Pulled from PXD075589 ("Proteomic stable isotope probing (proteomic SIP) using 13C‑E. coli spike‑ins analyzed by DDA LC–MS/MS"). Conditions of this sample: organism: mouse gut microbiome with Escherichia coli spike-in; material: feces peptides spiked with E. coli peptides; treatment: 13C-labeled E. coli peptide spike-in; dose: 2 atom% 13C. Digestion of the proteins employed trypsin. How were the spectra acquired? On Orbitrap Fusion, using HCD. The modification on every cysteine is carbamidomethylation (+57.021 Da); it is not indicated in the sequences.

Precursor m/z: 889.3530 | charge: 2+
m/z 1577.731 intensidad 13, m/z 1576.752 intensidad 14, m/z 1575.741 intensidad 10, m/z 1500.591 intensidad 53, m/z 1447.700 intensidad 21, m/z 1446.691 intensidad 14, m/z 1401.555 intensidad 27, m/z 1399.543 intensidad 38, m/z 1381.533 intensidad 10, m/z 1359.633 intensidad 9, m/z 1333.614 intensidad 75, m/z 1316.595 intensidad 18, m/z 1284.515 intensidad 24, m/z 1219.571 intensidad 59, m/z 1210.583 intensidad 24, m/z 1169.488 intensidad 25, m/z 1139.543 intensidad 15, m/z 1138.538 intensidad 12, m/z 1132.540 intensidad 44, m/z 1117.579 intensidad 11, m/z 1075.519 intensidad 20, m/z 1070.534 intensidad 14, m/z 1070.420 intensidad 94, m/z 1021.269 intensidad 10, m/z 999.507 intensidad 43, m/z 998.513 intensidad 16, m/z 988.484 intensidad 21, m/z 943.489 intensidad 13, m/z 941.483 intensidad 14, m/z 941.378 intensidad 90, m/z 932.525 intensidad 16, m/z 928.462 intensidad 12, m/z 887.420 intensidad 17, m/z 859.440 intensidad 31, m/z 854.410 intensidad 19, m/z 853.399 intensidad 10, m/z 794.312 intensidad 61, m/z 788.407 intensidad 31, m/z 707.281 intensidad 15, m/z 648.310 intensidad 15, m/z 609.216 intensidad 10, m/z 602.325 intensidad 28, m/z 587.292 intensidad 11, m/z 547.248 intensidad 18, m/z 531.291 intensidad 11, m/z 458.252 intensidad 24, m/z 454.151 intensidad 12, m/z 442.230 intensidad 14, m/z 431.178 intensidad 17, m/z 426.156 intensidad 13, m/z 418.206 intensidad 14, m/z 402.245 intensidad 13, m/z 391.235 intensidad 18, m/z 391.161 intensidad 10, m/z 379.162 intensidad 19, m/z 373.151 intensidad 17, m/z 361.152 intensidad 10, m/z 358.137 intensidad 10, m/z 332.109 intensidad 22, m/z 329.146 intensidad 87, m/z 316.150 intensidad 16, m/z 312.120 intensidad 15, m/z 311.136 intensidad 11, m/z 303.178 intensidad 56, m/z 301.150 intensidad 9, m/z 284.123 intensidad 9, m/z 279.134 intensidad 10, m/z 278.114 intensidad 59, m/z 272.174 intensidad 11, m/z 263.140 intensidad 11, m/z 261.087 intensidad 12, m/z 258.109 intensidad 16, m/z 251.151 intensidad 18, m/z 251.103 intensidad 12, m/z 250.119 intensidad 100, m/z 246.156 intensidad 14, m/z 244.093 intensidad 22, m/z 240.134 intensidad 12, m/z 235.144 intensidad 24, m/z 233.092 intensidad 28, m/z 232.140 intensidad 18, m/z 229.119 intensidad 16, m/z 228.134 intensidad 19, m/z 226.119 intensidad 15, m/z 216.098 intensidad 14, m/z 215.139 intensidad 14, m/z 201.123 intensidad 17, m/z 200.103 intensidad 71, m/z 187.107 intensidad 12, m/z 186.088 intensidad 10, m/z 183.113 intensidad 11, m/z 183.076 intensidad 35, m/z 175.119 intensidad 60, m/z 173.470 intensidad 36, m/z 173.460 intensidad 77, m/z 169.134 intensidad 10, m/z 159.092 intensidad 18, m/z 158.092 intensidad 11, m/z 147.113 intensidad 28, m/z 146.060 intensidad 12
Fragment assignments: [(175.119, "y1"), (232.140, "y2"), (303.178, "y3"), (418.206, "y4"), (547.248, "y5"), (707.281, "y6"), (794.312, "y7"), (941.378, "y8"), (1070.420, "y9"), (1169.488, "y10"), (1284.515, "y11"), (1399.543, "y12"), (1500.591, "y13"), (278.114, "b2"), (379.162, "b3"), (609.216, "b5"), (158.092, "y1-NH3"), (1381.533, "y12-H2O"), (261.087, "b2-NH3"), (361.152, "b3-H2O"), (250.119, "a2"), (244.093, "int. DAG"), (332.109, "int. TDD"), (431.178, "int. TDDV")]
Sequences that fit:
1) NYTDDVEFSCEDAGR (prob. 0.99)
Modifications: only the fixed ones | Elemental formula: C72H104N20O31S | Calculated monoisotopic mass: 1776.6897 Da | Precursor mass error: +1.0 ppm | Precursor neutral mass: 1776.691 Da | Stretches of unproven order: N1-Y2
Likely also present: AQEINSGSEAWAEVQR, charge 2, m/z 887.92; its peaks: b2 200.103, b3 329.146, y3 402.245, b4 442.230, y4 531.291, y5 602.325, y6 788.407, y7 859.440, y8 988.484, y9 1075.519, y10 1132.540, y11 1219.571, y12 1333.614, y13 1446.691, y14 1575.741